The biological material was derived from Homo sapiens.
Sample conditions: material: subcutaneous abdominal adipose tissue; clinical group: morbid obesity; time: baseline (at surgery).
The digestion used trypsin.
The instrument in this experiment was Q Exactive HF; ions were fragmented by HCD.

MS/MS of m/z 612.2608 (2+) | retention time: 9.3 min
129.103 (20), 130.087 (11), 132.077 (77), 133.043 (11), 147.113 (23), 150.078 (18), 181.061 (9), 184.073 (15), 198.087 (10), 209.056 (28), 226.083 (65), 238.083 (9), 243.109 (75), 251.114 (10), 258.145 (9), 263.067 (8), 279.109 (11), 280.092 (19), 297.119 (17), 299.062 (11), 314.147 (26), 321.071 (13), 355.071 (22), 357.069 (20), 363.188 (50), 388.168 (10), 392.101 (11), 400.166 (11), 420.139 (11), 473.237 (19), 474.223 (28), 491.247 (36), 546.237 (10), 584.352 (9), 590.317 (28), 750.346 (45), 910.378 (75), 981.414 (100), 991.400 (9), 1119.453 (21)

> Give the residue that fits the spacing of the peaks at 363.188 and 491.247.
Observed difference: 128.059. Matching residue: glutamine (Q). Residue mass: 128.059.

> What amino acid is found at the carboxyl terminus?
Lysine, symbol K.

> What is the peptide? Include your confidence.
* NQAC[Carbamidomethyl]C[Carbamidomethyl]VQSEK	0.99

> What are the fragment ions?
* 147.113 = y(1)
* 363.188 = y(3)
* 491.247 = y(4)
* 590.317 = y(5)
* 750.346 = y(6)
* 910.378 = y(7)
* 981.414 = y(8)
* 243.109 = b(2)
* 314.147 = b(3)
* 129.103 = y(1)-H2O
* 130.087 = y(1)-NH3
* 258.145 = y(2)-H2O
* 473.237 = y(4)-H2O
* 474.223 = y(4)-NH3
* 546.237 = y(9)-H2O 2+
* 226.083 = b(2)-NH3
* 297.119 = b(3)-NH3
* 321.071 = internal C[Carbamidomethyl]C[Carbamidomethyl]
* 388.168 = internal C[Carbamidomethyl]VQ
* 420.139 = internal C[Carbamidomethyl]C[Carbamidomethyl]V
* 133.043 = Imm-C(cam)

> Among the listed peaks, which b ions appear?
b2 and b3.

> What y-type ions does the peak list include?
y1, y3, y4, y5, y6, y7 and y8.